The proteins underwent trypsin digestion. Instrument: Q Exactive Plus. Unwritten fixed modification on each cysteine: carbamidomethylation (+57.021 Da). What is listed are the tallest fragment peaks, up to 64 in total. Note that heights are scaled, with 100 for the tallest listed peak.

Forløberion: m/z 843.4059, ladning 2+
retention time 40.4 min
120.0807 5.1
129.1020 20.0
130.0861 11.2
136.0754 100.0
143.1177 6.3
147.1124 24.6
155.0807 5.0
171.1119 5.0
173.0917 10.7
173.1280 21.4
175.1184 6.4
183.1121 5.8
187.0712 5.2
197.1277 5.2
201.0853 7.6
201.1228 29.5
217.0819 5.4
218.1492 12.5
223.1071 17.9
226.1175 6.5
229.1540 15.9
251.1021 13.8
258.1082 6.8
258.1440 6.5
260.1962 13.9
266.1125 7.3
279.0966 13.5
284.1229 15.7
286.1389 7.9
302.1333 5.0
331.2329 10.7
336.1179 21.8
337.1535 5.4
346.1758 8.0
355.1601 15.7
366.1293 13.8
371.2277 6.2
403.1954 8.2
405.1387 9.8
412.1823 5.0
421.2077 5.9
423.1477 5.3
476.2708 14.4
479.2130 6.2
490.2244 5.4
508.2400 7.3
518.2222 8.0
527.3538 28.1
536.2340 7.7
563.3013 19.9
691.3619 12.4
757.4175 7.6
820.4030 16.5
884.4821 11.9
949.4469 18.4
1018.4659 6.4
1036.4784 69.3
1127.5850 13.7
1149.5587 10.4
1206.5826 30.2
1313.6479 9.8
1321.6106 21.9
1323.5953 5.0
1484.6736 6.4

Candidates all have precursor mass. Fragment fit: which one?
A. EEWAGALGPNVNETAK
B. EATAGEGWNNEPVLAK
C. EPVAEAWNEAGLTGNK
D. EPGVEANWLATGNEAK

B.

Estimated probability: 90%
Peaks accounted for:
129.10 → y1-H2O
130.09 → y1-NH3
147.11 → y1
173.09 → a2
201.09 → b2
201.12 → y2-NH3
218.15 → y2
258.11 → int. AGE
284.12 → b3-H2O
302.13 → b3
331.23 → y3
355.16 → b4-H2O
412.18 → b5-H2O
527.35 → y5
884.48 → y8
1127.59 → y10
1313.65 → y12
Probable second peptide in the scan: LSYDGLSEEQSSEIK (2+), giving y2 260.20, y4 476.27, b4 479.21, b5 536.23, y5 563.30, y6 691.36, y7 820.40, y8 949.45, y9 1036.48, y10 1149.56, y11 1206.58, y12 1321.61, y13 1484.67